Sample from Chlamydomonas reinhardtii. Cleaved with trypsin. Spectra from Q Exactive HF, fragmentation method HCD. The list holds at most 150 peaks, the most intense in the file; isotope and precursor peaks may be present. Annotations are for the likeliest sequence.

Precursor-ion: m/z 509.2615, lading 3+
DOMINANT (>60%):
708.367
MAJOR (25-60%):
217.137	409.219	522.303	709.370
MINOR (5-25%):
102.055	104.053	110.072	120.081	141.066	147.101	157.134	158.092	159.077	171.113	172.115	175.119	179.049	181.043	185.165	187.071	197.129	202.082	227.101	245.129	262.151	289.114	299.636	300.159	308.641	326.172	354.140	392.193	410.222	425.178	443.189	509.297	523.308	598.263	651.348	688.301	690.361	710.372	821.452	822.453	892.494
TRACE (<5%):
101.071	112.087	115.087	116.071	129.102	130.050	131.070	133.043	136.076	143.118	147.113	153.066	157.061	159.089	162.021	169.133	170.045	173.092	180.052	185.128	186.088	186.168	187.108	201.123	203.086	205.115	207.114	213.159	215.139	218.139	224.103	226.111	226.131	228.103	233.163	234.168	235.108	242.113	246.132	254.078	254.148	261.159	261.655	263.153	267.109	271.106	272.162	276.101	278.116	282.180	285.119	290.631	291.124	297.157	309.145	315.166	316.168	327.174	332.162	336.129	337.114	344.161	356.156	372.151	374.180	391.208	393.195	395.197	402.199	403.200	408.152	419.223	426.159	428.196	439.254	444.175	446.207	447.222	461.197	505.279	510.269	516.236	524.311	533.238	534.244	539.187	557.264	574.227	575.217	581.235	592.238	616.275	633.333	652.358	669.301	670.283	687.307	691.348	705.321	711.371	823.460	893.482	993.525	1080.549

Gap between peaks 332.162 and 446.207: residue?
Difference 114.045, in line with asparagine (N) (residue mass 114.043).

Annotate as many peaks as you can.
y(1) +R = 175.119; y(2) +S = 262.151; y(3) +F = 409.219; y(3)++ = 205.115; y(4) +I = 522.303; y(4)++ = 261.655; y(5) +E = 651.348; y(5)++ = 326.172; y(6) +G = 708.367; y(7) +I = 821.452; y(8) +A = 892.494; y(9) +T = 993.525; b(2) +MI = 245.129; b(3) +S = 332.162; b(4) +N = 446.207; b(5) +S = 533.238; b(7) +TA = 705.321; y(1)-NH3 = 158.092; y(3)-H2O = 391.208; y(3)-NH3 = 392.193; y(4)-NH3 = 505.279; y(5)-H2O = 633.333; y(6)-H2O = 690.361; y(6)-NH3 = 691.348; b(4)-H2O = 428.196; b(6)-H2O = 616.275; b(7)-H2O = 687.307; b(7)-NH3 = 688.301; a(2) = 217.137; internal IG-CO = 143.118; internal AI-CO = 157.134; internal GE-CO = 159.077; internal IG = 171.113; internal TA = 173.092; internal AI = 185.128; internal GE = 187.071; internal IS = 201.123; internal SN = 202.082; internal FS-CO = 207.114; internal IF-CO = 233.163; internal FS = 235.108; internal IF = 261.159; internal SNS-H2O = 271.106; internal SNS = 289.114; internal ISN-H2O = 297.157; internal ISN = 315.166; internal ISNS = 402.199; internal GEIF = 447.222; Imm-E = 102.055; Imm-M = 104.053; Imm-R-NH3 = 112.087; Imm-F = 120.081; internal SN iso1 = 203.086; a(2) iso1 = 218.139; internal IF-CO iso1 = 234.168; b(2) iso1 = 246.132; y(2) iso1 = 263.153; y(3)-NH3 iso1 = 393.195; y(3) iso1 = 410.222; y(4) iso1 = 523.308; y(4) iso2 = 524.311; b(5) iso1 = 534.244; y(6) iso1 = 709.370; y(6) iso2 = 710.372; y(6) iso3 = 711.371; y(7) iso1 = 822.453; y(7) iso2 = 823.460

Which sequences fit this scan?
  MISNSTAIGEIFSR, 99%

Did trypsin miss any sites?
Zero missed sites.